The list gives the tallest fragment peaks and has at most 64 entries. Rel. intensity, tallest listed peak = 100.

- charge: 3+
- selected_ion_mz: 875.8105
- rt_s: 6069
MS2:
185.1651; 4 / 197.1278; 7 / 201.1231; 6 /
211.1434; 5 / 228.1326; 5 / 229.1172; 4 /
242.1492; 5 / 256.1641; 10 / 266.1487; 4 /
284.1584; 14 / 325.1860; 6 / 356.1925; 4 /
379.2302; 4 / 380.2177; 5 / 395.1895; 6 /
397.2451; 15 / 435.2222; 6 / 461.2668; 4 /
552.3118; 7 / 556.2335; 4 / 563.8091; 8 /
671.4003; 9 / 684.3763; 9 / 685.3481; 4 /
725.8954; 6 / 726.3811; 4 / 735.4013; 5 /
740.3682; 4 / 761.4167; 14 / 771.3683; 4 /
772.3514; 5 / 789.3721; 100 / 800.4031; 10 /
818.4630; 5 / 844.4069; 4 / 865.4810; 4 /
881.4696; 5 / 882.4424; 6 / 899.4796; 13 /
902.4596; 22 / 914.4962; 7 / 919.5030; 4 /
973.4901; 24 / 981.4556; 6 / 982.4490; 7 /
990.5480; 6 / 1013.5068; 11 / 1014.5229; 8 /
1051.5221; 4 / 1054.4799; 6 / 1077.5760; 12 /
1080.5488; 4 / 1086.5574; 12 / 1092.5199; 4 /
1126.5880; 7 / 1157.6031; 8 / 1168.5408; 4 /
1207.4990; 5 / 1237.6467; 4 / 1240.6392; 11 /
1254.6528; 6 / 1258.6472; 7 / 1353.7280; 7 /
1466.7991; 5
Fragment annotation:
201.12 internal DL-CO
211.14 internal LP
228.13 internal NL
229.12 internal DL
242.15 internal LQ
256.16 internal ALA
395.19 y8++
435.22 y4
556.23 internal PGAENS
771.37 y8-H2O
772.35 y8-NH3
789.37 y8
800.40 b8
881.47 b9-H2O
882.44 b9-NH3
899.48 b9
902.46 y9
973.49 y10
1013.51 b10
1086.56 y11
1126.59 b11
1157.60 y12
1237.65 b12-NH3
1240.64 y13-H2O
1254.65 b12
1258.65 y13
1353.73 y14-H2O
First choice: VGSNDLTLVNLQLTALALPGAENSSK [fairly confident, 90%]
Chemical formula: C113H193N31O40
Calculated mass: 2624.4021 Da
Mass error: +2.9 ppm
Matched intensity: 57%
Backbone bonds with an ion: 12 of 25
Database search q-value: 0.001
Organism: Mus musculus

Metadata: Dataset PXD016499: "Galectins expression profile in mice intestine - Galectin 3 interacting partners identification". In terms of species, the sample is from Mus musculus. Recorded for this sample: strain: C57BL/6; material: jejunum enterocytes. Proteolysis was carried out with trypsin. Fragmentation was done with HCD.